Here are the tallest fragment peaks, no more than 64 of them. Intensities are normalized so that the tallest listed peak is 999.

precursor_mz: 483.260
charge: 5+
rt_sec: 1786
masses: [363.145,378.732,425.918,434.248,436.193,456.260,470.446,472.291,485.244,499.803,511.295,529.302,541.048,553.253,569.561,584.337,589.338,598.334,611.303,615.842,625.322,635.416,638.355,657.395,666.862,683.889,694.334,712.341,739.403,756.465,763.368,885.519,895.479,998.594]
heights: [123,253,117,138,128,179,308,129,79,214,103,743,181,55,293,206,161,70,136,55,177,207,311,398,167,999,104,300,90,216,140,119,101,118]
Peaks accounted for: 529.30 -> y5, 657.40 -> y6, 756.47 -> y7, 378.73 -> y7(2+), 885.52 -> y8, 998.59 -> y9, 499.80 -> y9(2+), 683.89 -> y13(2+), 456.26 -> y13(3+), 589.34 -> y17(3+), 638.36 -> y18(3+), 511.30 -> y5-H2O, 434.25 -> y8-H2O(2+), 598.33 -> y11-NH3(2+), 739.40 -> y14-NH3(2+), 436.19 -> b4-CH4SO, 611.30 -> int PGDVLE
Peptide call: M[+15.9949]SQHFASLKPGDVLEVKGPVEK
Conf.: high
PTMs: oxidation on M1
Molecular formula: C107H174N28O33S
Explained intensity: 61%
Backbone bonds with an ion: 8 of 21
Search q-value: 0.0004
Protein: NADH-cytochrome b5 reductase-like protein (CBR2, P83291)
Position in protein: 159-180
Measured neutral mass: 2411.264 Da

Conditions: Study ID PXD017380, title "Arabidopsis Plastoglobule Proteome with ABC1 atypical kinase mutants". Organism: Arabidopsis thaliana. Sample conditions: strain: Col-0; time: 2.5 weeks growth; medium: soil, 16 hour photoperiod. Proteins were cut into peptides with trypsin. The data come from Q Exactive.